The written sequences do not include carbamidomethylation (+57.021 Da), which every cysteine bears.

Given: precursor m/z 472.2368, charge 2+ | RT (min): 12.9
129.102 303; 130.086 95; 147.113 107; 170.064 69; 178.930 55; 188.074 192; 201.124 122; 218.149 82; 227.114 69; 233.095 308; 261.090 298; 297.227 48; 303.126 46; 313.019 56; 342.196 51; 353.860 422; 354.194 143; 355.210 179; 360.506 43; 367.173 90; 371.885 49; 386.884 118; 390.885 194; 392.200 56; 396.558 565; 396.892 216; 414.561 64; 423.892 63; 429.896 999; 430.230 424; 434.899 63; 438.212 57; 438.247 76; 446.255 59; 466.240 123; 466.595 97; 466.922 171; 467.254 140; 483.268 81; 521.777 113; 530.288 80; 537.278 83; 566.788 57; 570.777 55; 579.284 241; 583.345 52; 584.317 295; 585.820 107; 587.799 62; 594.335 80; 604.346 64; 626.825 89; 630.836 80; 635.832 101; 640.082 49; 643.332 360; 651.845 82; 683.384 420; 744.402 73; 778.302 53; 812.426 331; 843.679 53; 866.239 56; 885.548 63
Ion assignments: 147.113 y1, 218.149 y2, 355.210 y3, 483.268 y4, 584.317 y5, 683.384 y6, 342.196 y6^2, 812.426 y7, 261.090 b2, 129.102 y1-18, 130.086 y1-17, 201.124 y2-17, 466.240 y4-17, 233.095 a2, 367.173 int TQH, 438.212 int TQHA
First choice: MEVTQHAK
Est. probability: 0.99
PTMs: none
Elemental formula: C39H66N12O13S
Theoretical neutral mass: 942.4593 Da
Cleavages seen: 7 of 7
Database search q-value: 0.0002
Protein: 60S ribosomal protein L37a (LOC113507742, A0A7E5X1D5)
Protein positions: 29-36
Order taken from the database: none

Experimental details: The specimen is from Trichoplusia ni. Experimental condition: strain: High Five cells; material: purified recombinant human UBR4/KCMF1/CALM1 complex with copurified insect proteins; extract: HisTrap affinity and size-exclusion purification. Cleavage enzyme: trypsin. Acquisition: HCD on Orbitrap Exploris 480.